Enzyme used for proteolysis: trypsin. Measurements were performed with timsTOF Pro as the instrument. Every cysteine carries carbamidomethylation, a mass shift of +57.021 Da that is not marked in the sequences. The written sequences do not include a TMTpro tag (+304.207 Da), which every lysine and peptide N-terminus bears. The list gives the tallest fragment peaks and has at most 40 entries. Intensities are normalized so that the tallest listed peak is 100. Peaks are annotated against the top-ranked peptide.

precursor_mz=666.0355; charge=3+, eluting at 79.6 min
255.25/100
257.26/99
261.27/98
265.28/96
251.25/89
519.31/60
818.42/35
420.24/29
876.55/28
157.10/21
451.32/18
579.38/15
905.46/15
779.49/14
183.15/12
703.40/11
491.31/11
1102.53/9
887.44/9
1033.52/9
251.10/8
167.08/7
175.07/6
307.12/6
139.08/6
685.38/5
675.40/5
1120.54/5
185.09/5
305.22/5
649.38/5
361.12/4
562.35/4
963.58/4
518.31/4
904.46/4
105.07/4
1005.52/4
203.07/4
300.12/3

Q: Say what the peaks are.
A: [(451.32, "y1"), (579.38, "y2"), (779.49, "y4"), (876.55, "y5"), (963.58, "y6"), (420.24, "b1"), (519.31, "b2"), (703.40, "b4"), (818.42, "b5"), (905.46, "b6"), (1033.52, "b7"), (1120.54, "b8"), (562.35, "y2-NH3"), (649.38, "y3-NH3"), (685.38, "b4-H2O"), (887.44, "b6-H2O"), (1102.53, "b8-H2O"), (491.31, "a2"), (675.40, "a4"), (1005.52, "a7"), (300.12, "int PSD")]

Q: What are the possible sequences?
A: DVPSDSQSPISQK
Reliability: secure

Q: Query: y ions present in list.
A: y1, y2, y4, y5 and y6.

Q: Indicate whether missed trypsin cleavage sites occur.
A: None were missed.

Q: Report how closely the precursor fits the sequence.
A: Theory gives m/z 666.0329; the error is then +3.8 ppm.

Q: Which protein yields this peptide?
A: Myb-binding protein 1A isoform X3 (Mybbp1a, A0A9J7GDD4), residues 1162 to 1174 (shared; other genes: 1).